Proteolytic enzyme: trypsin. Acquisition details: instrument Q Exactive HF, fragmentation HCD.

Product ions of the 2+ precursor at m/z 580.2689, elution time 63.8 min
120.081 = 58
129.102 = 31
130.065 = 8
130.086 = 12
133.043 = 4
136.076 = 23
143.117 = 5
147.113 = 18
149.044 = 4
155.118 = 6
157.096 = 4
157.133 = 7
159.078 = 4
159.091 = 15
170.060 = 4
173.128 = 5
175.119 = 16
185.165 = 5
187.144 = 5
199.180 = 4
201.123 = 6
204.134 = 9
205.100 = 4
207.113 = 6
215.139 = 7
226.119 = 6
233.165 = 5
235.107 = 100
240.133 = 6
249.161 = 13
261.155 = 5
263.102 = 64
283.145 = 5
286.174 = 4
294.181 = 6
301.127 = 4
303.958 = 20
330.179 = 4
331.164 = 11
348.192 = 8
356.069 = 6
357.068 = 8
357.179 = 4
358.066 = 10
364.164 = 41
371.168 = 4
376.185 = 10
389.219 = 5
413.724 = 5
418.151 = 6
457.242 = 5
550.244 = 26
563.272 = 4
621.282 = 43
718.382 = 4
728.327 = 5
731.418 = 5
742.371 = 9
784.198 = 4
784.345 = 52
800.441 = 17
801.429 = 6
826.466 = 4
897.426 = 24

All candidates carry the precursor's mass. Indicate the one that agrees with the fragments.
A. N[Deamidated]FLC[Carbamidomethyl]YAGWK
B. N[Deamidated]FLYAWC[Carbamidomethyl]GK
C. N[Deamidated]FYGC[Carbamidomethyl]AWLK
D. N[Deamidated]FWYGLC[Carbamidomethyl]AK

B (N[Deamidated]FLYAWC[Carbamidomethyl]GK).

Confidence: 0.98
What each peak is: y1+ +K at 147.113 | y2+ +G at 204.134 | y3+ +C[Carbamidomethyl] at 364.164 | y4+ +W at 550.244 | y5+ +A at 621.282 | y6+ +Y at 784.345 | y7+ +L at 897.426 | b2+ +N[Deamidated]F at 263.102 | b3+ +L at 376.185 | y1-H2O+ at 129.102 | y1-NH3+ at 130.086 | a2+ at 235.107 | a3+ at 348.192 | internal AWC[Carbamidomethyl] at 418.151 | immonium F at 120.081 | immonium C(cam) at 133.043 | immonium Y at 136.076 | immonium W at 159.091